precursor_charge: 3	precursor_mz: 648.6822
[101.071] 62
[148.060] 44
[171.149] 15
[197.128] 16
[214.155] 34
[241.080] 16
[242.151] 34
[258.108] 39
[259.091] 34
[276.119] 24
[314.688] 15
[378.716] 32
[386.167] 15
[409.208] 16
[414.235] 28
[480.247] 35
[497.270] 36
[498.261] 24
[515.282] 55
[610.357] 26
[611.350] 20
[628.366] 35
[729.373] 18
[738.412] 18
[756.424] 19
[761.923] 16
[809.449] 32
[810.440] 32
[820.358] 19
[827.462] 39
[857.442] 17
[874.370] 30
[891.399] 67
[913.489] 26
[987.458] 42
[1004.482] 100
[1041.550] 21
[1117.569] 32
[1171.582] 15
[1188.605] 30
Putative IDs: {"QLTTAIQAIIARMEQQE": "99%"}
Modifications: none | Chemical formula: C82H142N24O28S | Explained intensity: 80% | Bonds covered: 10 of 16 | From protein: protein-tyrosine-phosphatase (Amuc_1697, B2UM71) | Position in protein: 135-151 | Observed mass: 1943.025 Da | Stretches of unproven order: Q1-L2, T3-A5, R12-Q15
Identified fragments:
[101.071] 62 [a1]
[148.060] 44 [y1]
[171.149] 15 [?]
[197.128] 16 [?]
[214.155] 34 [a2]
[241.080] 16 [?]
[242.151] 34 [b2]
[258.108] 39 [y2-H2O]
[259.091] 34 [y2-NH3]
[276.119] 24 [y2]
[314.688] 15 [?]
[378.716] 32 [?]
[386.167] 15 [y3-H2O]
[409.208] 16 [?]
[414.235] 28 [internal-TAIQ]
[480.247] 35 [?]
[497.270] 36 [b5-H2O]
[498.261] 24 [b5-NH3]
[515.282] 55 [b5]
[610.357] 26 [b6-H2O]
[611.350] 20 [?]
[628.366] 35 [b6]
[729.373] 18 [?]
[738.412] 18 [b7-H2O]
[756.424] 19 [b7]
[761.923] 16 [b14-H2O++]
[809.449] 32 [b8-H2O]
[810.440] 32 [b8-NH3]
[820.358] 19 [y6]
[827.462] 39 [b8]
[857.442] 17 [?]
[874.370] 30 [y7-NH3]
[891.399] 67 [y7]
[913.489] 26 [?]
[987.458] 42 [y8-NH3]
[1004.482] 100 [y8]
[1041.550] 21 [?]
[1117.569] 32 [y9]
[1171.582] 15 [y10-NH3]
[1188.605] 30 [y10]

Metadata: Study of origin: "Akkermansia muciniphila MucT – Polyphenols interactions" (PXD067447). Derived from Akkermansia muciniphila ATCC BAA-835. Sample conditions: strain: MucT (ATCC BAA-835); material: cells; medium: basal medium; treatment: vehicle control; time: 21 h. Proteins were digested with trypsin. The fragmentation method was HCD, and the measurements were made on Orbitrap Exploris 480.